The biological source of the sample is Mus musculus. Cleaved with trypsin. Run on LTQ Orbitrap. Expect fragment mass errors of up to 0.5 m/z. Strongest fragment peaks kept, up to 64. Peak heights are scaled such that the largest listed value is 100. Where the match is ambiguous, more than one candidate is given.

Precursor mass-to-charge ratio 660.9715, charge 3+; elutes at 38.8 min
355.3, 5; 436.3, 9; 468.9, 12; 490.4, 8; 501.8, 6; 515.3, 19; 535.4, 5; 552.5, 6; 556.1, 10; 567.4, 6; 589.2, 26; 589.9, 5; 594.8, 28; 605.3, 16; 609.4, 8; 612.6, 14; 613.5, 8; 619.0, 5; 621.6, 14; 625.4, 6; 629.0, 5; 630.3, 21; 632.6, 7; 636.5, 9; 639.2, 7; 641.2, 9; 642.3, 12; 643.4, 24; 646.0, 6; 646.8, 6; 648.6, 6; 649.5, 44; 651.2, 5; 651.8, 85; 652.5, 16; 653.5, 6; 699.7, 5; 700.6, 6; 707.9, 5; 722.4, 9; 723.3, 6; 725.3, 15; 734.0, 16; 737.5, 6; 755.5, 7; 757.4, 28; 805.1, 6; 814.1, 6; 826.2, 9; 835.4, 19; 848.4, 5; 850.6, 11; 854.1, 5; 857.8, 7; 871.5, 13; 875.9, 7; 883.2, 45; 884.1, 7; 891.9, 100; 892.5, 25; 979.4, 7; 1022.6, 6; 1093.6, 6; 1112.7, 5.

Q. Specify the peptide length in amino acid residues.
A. The peptide is 17 residues long.

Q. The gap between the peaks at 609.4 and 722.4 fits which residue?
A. The residue mass of leucine or isoleucine (L/I) is 113.1, which matches the gap of 113.0.

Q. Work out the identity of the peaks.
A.
mz,ion
355.3,y3
436.3,y8^2+
490.4,b8^2+
501.8,y9^2+
515.3,y4
556.1,b9^2+
609.4,b5
625.4,y5-18
630.3,y11^2+
641.2,b11^2+
643.4,y5
700.6,y6
722.4,b6
734.0,b13^2+
755.5,y13^2+
757.4,y7
814.1,b14^2+
835.4,y14^2+
871.5,y8
883.2,y15-18^2+
891.9,y15^2+

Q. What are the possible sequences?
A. VVIC[Carbamidomethyl]HLPC[Carbamidomethyl]MNGGQC[Carbamidomethyl]SSR[Label:13C(6)]
Confidence: high, 99%

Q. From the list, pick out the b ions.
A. b5, b6, b8, b9, b11, b13 and b14.

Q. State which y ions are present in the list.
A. y3, y4, y5, y6, y7, y8, y9, y11, y13, y14 and y15.